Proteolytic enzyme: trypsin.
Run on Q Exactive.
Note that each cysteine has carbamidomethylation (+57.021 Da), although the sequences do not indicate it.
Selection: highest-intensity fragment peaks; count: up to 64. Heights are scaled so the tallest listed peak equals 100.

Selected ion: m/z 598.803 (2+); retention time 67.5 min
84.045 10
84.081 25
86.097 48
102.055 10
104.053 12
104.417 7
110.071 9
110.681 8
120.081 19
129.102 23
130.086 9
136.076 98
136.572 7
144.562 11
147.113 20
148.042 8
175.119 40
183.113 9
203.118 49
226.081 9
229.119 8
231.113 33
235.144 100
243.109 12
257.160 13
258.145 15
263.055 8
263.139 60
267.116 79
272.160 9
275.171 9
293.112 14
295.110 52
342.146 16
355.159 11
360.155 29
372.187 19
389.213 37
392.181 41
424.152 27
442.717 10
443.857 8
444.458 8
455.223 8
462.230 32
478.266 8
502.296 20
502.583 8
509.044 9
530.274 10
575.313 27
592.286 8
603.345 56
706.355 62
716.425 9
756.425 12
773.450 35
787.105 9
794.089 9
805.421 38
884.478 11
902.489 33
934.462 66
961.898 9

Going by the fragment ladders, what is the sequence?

The precursor at m/z 598.803, charge 2+, has a neutral mass of 1195.591 Da.

y series, reading in from the C-terminus, initial value water plus a proton (19.018):
y1 147.113: +128.095 = K
y2 275.171: +128.058 = Q
y3 389.213: +114.042 = N
y4 502.296: +113.083 = L/I
y5 603.345: +101.049 = T
y6 716.425: +113.080 = L/I
y7 773.450: +57.025 = G
y8 902.489: +129.039 = E
Last y -> MH+ (whole peptide): 294.11 = a gap consistent with F + M(+15.99), or M + Y

The b ladder begins at 1.007 (a proton) and is read from the N-terminus:
b2 295.110: +294.103 = a gap consistent with F + M(+15.99), or M + Y
b3 424.152: +129.042 = E

From these steps alone: [294.103 Da]EGLTLNQK. Any L could be I.

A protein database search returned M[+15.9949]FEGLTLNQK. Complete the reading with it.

294.103 Da is M[+15.9949]F, whose residues add up to 294.104.
The peptide's calculated mass is 1195.591 Da.

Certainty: 99%
Peak assignments:
- 267.116: a2
- 603.345: y5
- 295.110: b2
- 86.097: imm. L/I
- 389.213: y3
- 773.450: y7
- 902.489: y8
- 231.113: b2-CH4SO
- 360.155: b3-CH4SO
- 424.152: b3
- 84.081: imm. K-NH3
- 129.102: y1-H2O
- 147.113: y1
- 502.296: y4
- 120.081: imm. F
- 372.187: y3-NH3
- 258.145: y2-NH3
- 257.160: y2-H2O
- 104.053: imm. M
- 756.425: y7-NH3
- 884.478: y8-H2O
- 84.045: imm. E-H2O
- 102.055: imm. E
- 275.171: y2
- 130.086: y1-NH3
- 716.425: y6
- 272.160: internal GLT